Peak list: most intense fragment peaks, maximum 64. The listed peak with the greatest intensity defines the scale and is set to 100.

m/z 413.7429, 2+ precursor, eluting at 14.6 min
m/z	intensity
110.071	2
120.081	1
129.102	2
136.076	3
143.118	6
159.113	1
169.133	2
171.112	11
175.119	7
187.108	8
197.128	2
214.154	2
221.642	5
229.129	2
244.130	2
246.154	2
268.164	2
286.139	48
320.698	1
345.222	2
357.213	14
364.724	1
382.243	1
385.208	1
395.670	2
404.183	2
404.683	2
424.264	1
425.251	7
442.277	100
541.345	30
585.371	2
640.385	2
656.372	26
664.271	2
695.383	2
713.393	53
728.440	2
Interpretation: LGDVPVAR, likely, 75%; alternatively IGDVPVAR, unlikely, 20%
Mass alone cannot separate the I and L versions.
Precursor neutral mass: 825.471 Da
Assigned peaks for the first candidate: y_4 442.277; y_7 713.393; b_3 286.139; y_5 541.345; y_6 656.372; a_4 357.213; b_2 171.112; y_1 175.119; y_4-NH3 425.251; a_2 143.118; y_4 2+ 221.642; y_3 345.222; y_7-H2O 695.383; internal-PVA 268.164; internal-VP-CO 169.133; y_2-NH3 229.129; internal-VP 197.128; y_2 246.154; b_4 385.208; y_4-H2O 424.264

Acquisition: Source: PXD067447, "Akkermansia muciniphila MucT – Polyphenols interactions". Source species: Akkermansia muciniphila ATCC BAA-835. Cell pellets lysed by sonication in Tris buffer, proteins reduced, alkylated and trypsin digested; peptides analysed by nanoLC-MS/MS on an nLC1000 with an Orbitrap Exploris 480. Experimental condition: strain: MucT (ATCC BAA-835); material: cells; medium: basal medium; treatment: vehicle control; time: 21 h. Digested with trypsin. The spectra come from Orbitrap Exploris 480, and fragmentation was by HCD.